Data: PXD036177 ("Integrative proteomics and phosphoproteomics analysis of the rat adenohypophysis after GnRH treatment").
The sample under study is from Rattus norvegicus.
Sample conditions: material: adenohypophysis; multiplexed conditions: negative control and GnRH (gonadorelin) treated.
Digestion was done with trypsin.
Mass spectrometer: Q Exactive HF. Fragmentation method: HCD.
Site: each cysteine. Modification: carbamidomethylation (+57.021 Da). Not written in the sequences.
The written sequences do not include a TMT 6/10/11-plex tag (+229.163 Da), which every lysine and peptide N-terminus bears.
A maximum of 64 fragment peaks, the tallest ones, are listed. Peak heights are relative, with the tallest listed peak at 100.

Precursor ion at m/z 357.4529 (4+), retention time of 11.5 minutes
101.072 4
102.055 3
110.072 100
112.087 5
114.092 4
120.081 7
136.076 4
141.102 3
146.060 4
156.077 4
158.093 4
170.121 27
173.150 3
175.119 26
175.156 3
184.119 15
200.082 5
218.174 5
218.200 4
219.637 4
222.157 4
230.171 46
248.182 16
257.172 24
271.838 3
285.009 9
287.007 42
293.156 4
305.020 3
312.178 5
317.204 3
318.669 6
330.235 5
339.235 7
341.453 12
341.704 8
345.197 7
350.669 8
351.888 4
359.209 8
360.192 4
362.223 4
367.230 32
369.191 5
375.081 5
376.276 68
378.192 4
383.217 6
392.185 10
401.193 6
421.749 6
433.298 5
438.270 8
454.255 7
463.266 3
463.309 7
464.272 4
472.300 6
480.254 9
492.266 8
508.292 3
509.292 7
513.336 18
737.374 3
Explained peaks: y1 +K 376.276 | y2 +H 513.336 | y2++ 257.172 | y5++ +DTL 421.749 | b1 +H 367.230 | b1++ 184.119 | b2 +A 438.270 | b2++ 219.637 | b3++ +M[+15.9949] 293.156 | b4++ +D 350.669 | b5++ +T 401.193 | b5-H2O++ 392.185 | a1 339.235 | parent-CH4SO++++ 341.453 | H immonium 110.072 | intact tag 230.171 | parent-CH4SO++++ 13C 341.704
Assignment: HAM[+15.9949]DTLHK
Match confidence: secure
Modified residues: oxidation on M3; Chemical formula: C56[13C]8H105N15[15N]2O17S; Share of listed intensity explained: 54%; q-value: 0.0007; Protein: Metastasis-associated protein MTA1 (Mta1, Q62599); Location: 253-260; Protein's organism: Rattus norvegicus; Measured neutral mass: 1425.782 Da; Peptide ends: one end was not made by the enzyme